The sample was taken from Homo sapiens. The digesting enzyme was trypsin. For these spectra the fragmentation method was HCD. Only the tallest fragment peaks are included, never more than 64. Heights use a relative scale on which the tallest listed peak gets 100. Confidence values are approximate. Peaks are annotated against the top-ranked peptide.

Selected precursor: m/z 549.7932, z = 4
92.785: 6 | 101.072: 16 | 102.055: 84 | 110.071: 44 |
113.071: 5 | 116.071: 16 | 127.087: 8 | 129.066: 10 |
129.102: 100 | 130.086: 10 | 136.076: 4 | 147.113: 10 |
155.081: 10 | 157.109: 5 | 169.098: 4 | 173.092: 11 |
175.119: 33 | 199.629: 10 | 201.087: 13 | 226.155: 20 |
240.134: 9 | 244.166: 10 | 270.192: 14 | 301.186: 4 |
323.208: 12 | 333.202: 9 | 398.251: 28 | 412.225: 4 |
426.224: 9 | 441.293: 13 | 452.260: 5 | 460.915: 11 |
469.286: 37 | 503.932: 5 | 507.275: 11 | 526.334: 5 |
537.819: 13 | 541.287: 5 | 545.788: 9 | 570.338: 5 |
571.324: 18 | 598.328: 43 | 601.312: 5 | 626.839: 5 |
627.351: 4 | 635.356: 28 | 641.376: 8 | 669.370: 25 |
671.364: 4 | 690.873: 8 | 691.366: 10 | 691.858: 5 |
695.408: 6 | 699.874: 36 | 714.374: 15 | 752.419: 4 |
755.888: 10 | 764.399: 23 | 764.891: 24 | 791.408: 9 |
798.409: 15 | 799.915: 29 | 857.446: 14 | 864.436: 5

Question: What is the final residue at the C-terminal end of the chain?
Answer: R, arginine.

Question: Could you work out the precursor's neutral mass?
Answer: Evaluating 4 × (m/z − 1.00728) gives 2195.144 Da.

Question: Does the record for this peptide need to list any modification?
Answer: The answer is no.

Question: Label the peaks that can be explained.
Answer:
175.12: y(1)+ +R
857.45: y(7)+
507.28: y(8)++ +R
571.32: y(9)++ +K
635.36: y(10)++ +Q
699.87: y(11)++ +E
764.40: y(12)++ +E
799.92: y(13)++ +A
864.44: y(14)++ +E
270.19: b(2)+ +RL
398.25: b(3)+ +Q
199.63: b(3)++
469.29: b(4)+ +A
598.33: b(5)+ +E
669.37: b(6)+ +A
798.41: b(7)+ +E
157.11: y(1)-H2O+
626.84: y(10)-NH3++
690.87: y(11)-H2O++
691.37: y(11)-NH3++
755.89: y(12)-NH3++
791.41: y(13)-NH3++
127.09: b(2)-NH3++
452.26: b(4)-NH3+
441.29: a(4)+
570.34: a(5)+
641.38: a(6)+
169.10: int(PA)
173.09: int(AE-CO)
201.09: int(AE)
101.07: imm(Q)
102.06: imm(E)

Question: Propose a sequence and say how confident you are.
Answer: RLQAEAEEQKRPAEEQKR
Assignment confidence: almost certain, 99%
Alternative assignments: -